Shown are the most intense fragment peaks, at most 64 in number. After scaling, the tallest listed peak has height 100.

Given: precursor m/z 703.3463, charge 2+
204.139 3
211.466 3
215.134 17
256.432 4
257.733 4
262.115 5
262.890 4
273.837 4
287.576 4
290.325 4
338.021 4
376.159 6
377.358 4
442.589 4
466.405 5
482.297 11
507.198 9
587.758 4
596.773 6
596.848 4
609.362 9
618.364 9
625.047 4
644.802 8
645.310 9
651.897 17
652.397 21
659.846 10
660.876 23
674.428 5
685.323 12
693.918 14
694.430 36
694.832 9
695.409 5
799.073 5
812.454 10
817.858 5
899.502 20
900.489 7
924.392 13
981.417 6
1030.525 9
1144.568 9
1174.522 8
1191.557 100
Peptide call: NFNMSSSRGPLPV
ID confidence: confident
Mods: none
Formula: C60H96N18O19S
Monoisotopic mass: 1404.6820 Da
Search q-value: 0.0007
Assignments:
y2 215.134
b2 262.115
b3 376.159
y5 482.297
b4 507.198
b11-NH3^2+ 587.758
b12^2+ 644.802
parent-NH3^2+ 694.832
y8 812.454
y9 899.502
b8 924.392
b9 981.417
y10 1030.525
y11 1144.568
b11-NH3 1174.522
b11 1191.557

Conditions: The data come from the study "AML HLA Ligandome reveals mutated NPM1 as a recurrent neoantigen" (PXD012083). The analysed material came from Homo sapiens. Sample details: material: peripheral blood mononuclear cells; clinical group: acute myeloid leukemia; extract: HLA-bound peptides (immunoprecipitation). Digestion protocol: none (no protease). For these spectra the fragmentation method was CID.